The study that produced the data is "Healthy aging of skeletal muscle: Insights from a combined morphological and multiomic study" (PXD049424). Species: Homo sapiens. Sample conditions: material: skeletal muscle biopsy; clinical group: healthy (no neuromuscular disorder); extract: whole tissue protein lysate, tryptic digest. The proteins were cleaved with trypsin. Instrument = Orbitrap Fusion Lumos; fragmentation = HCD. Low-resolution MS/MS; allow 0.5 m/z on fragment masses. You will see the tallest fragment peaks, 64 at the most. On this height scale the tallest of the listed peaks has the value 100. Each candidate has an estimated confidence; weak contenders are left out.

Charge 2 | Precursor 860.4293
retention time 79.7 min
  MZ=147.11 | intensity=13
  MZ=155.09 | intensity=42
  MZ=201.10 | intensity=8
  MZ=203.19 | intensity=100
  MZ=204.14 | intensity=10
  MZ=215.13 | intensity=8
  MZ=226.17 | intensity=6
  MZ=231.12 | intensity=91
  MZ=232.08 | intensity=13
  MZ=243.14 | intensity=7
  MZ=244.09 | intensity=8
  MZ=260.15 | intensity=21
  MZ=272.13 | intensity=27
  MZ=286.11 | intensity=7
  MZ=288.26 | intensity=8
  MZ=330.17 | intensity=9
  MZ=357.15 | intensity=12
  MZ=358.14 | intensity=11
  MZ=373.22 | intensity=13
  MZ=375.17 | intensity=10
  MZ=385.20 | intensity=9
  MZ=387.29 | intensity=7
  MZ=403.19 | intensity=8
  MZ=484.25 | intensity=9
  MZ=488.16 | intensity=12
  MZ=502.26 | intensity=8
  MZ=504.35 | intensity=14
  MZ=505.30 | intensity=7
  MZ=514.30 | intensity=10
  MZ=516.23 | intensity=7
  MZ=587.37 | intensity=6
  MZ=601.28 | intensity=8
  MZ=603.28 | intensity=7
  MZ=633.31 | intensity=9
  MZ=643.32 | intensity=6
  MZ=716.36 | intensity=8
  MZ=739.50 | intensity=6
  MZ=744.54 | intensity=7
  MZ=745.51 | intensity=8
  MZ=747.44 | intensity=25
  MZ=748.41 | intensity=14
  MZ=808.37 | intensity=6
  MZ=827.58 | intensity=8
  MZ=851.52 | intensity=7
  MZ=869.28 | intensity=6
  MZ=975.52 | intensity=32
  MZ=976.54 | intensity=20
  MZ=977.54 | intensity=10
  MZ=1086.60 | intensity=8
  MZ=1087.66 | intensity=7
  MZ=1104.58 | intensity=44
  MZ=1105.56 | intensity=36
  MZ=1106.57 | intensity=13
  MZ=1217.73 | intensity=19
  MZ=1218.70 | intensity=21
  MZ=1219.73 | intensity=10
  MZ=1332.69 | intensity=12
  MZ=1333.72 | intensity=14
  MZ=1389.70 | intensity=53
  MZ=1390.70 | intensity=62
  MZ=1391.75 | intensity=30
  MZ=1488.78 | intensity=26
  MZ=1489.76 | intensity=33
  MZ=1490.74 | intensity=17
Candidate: VMVGDLEDIN[+0.9840]EMIIK
ID confidence: good
Lower-ranked matches: none close
Chemical formula: C74H126N16O26S2; Calculated monoisotopic mass: 1718.8471 Da; Explained intensity: 56%; Bonds covered: 12 of 14; Taxon: Homo sapiens
Explained peaks:
  203.19 a2
  231.12 b2
  1390.70 y12
  1105.56 y9
  1489.76 y13
  1391.75 y12 iso1
  1218.70 y10
  260.15 y2
  976.54 y8
  1490.74 y13 iso1
  504.35 y4
  748.41 y6
  1333.72 y11
  373.22 y3
  147.11 y1
  1106.57 y9 iso1
  977.54 y8 iso1
  1219.73 y10 iso1
  330.17 b3
  484.25 b5-H2O
  633.31 y5
  716.36 a7
  745.51 y13²⁺
  502.26 b5
  243.14 y2-NH3
  851.52 precursor-H2O²⁺
  744.54 b7
  387.29 b4
  587.37 a6